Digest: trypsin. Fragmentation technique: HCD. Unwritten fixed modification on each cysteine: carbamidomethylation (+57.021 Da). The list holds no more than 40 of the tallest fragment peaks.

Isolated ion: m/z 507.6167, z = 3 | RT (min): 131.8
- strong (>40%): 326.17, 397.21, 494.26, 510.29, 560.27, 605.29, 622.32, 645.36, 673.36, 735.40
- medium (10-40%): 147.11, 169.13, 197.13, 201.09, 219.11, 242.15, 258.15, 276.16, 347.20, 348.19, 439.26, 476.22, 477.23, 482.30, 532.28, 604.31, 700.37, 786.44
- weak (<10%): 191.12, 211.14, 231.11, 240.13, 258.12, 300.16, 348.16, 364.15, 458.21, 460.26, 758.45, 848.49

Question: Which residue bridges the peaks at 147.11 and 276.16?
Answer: A gap of 129.05 fits glutamate (E), residue mass 129.04.

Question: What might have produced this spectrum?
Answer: IPVEAYILQFAEK, 0.99

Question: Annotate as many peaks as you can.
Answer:
147.11 → y1
276.16 → y2
347.20 → y3
494.26 → y4
622.32 → y5
735.40 → y6
848.49 → y7
211.14 → b2
439.26 → b4
510.29 → b5
673.36 → b6
786.44 → b7
258.15 → y2-H2O
477.23 → y4-NH3
604.31 → y5-H2O
605.29 → y5-NH3
482.30 → a5
645.36 → a6
758.45 → a7
169.13 → internal PV-CO
191.12 → internal FA-CO
197.13 → internal PV
201.09 → internal EA
219.11 → internal FA
242.15 → internal LQ
300.16 → internal VEA
326.17 → internal PVE
348.16 → internal FAE
348.19 → internal AYI
364.15 → internal EAY
397.21 → internal PVEA
460.26 → internal LQFA
476.22 → internal QFAE
560.27 → internal PVEAY

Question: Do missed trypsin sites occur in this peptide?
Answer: Missed sites: 0.